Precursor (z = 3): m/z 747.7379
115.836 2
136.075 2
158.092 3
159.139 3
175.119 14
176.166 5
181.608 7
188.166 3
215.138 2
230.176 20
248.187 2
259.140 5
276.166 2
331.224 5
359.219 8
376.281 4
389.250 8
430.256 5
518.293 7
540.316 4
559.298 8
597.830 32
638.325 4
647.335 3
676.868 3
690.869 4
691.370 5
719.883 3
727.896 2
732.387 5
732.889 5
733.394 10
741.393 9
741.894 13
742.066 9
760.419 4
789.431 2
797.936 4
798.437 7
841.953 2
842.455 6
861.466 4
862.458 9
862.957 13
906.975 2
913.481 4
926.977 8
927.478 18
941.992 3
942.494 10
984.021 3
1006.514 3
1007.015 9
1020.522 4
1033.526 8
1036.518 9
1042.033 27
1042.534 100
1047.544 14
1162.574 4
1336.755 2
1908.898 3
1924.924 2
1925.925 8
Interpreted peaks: 175.119 = y(1) +R, 276.166 = y(2) +T, 389.250 = y(3) +I, 518.293 = y(4) +Q[+0.9840], 647.335 = y(5) +E, 760.419 = y(6) +I, 861.466 = y(7) +T, 1047.544 = y(8) +W, 1162.574 = y(9) +D, 841.953 = y(11)++ +YK[+229.1629], 941.992 = y(13)++ +AE, 359.219 = b(1) +[+229.1629]-E, 430.256 = b(2) +A, 559.298 = b(3) +E, 540.316 = b(5)++ +YK[+229.1629], 597.830 = b(6)++ +D, 690.869 = b(7)++ +W, 741.393 = b(8)++ +T, 797.936 = b(9)++ +I, 862.458 = b(10)++ +E, 926.977 = b(11)++ +Q[+0.9840], 158.092 = y(1)-NH3, 259.140 = y(2)-NH3, 732.387 = b(8)-H2O++, 789.431 = b(9)-NH3++, 331.224 = a(1), 742.066 = parent-NH3+++, 136.075 = Y immonium, 691.370 = b(7)++ 13C, 732.889 = b(8)-H2O++ 13C, 741.894 = b(8)++ 13C, 798.437 = b(9)++ 13C, 862.957 = b(10)++ 13C
Candidate sequences:
* [+229.1629]-EAEYK[+229.1629]DWTIEQ[+0.9840]ITR | 0.99
Formula: C95[13C]8H159N21[15N]2O32
Bonds covered: 12 of 13
Protein match: Tryptophanase (tnaA, Q8XB34)
Location: 242-255
Measured neutral mass: 2240.192 Da

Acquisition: The specimen is from Escherichia coli. Protease for the digest: trypsin. Mass spectrometer: Orbitrap Fusion. Fragmentation method: HCD.